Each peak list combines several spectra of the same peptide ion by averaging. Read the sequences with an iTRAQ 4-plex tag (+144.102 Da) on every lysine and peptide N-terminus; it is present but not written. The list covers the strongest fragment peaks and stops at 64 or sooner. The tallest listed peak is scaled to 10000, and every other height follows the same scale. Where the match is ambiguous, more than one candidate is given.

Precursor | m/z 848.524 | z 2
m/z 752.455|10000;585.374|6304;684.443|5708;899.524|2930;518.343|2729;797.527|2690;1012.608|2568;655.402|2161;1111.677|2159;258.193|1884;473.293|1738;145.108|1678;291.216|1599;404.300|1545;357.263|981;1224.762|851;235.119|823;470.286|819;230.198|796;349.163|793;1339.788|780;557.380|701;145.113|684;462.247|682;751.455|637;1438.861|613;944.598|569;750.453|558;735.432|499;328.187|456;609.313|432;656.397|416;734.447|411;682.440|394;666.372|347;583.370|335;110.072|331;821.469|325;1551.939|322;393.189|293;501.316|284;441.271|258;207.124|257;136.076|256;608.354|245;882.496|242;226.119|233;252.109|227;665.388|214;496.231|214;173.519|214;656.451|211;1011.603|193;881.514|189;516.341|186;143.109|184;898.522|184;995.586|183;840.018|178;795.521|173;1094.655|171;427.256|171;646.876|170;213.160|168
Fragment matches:
* 291.216 = y1 +K
* 404.300 = y2 +L
* 518.343 = y3 +N
* 655.402 = y4 +H
* 752.455 = y5 +P
* 899.524 = y6 +F
* 1012.608 = y7 +L
* 1111.677 = y8 +V
* 1224.762 = y9 +I
* 1339.788 = y10 +D
* 1438.861 = y11 +V
* 258.193 = b1 +I
* 357.263 = b2 +V
* 585.374 = b4 +DI
* 684.443 = b5 +V
* 797.527 = b6 +L
* 944.598 = b7 +F
* 646.876 = b10^2+ +PHN
* 501.316 = y3-NH3
* 735.432 = y5-NH3
* 882.496 = y6-NH3
* 995.586 = y7-NH3
* 1094.655 = y8-NH3
* 230.198 = a1
* 557.380 = a4
* 656.451 = a5
* 840.018 = precursor-NH3^2+
* 207.124 = int PH-CO
* 213.160 = int IV
* 235.119 = int PH
* 252.109 = int HN
* 328.187 = int VDI
* 349.163 = int PHN
* 427.256 = int VDIV
* 441.271 = int DIVL
* 462.247 = int PHNL
* 496.231 = int FPHN
* 110.072 = immonium H
* 145.108 = whole tag
* 656.397 = y4 iso1
Proposed peptides:
  IVDIVLFPHNLK | high
Chemical formula: C76[13C]6H134N18[15N]2O18; Explained intensity: 85%; Bond coverage: 11 of 11

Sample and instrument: Sample species: Plasmodium falciparum. Tandem mass spectra were obtained by HCD.